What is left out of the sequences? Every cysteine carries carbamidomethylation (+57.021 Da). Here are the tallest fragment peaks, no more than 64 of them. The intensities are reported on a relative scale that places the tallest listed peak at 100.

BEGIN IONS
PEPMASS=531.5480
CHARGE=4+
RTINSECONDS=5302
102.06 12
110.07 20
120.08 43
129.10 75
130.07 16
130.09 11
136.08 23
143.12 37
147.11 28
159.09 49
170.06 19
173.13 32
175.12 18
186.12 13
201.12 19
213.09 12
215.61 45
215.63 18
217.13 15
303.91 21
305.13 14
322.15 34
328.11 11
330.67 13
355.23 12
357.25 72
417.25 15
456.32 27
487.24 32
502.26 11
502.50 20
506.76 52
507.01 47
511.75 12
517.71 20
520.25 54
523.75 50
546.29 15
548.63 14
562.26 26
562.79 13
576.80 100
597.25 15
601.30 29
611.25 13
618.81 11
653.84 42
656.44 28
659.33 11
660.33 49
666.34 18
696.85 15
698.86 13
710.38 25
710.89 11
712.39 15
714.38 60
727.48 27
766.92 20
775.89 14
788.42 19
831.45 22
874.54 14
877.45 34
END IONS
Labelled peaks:
147.11  y1
357.25  y3
456.32  y4
727.48  y7
874.54  y8
487.24  b4
712.39  b6
520.25  b9++
576.80  b10++
698.86  b12++
129.10  y1-H2O
130.09  y1-NH3
355.23  y7-H2O++
775.89  b14-H2O++
328.11  internal PDD
666.34  internal PKPDDL
120.08  imm F
Plausible peptides:
1) GRICPKPDDLPFATVVPLK (99%)
Mods: only the fixed ones | Chemical formula: C97H159N25O26S | Monoisotopic mass: 2122.1609 Da | Precursor mass error: +0.9 ppm | Cleavages seen: 9 of 18 | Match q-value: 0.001 | Protein match: Beta-2-glycoprotein 1 (Apoh, Q01339) | Residues: 20-38 | Measured neutral mass: 2122.163 Da

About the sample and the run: The specimen is from Mus musculus. Proximal and distal colonic epithelium of healthy wild-type mice were compared using a combined metabolomics, lipidomics and proteomics workflow. Each colon region was sampled from four mice in three biopsies each. The proteomics data are label-free. Sample details: genotype: wild type; health: healthy. Proteolysis was carried out with trypsin. The spectra come from Q Exactive HF-X, and fragmentation was by HCD.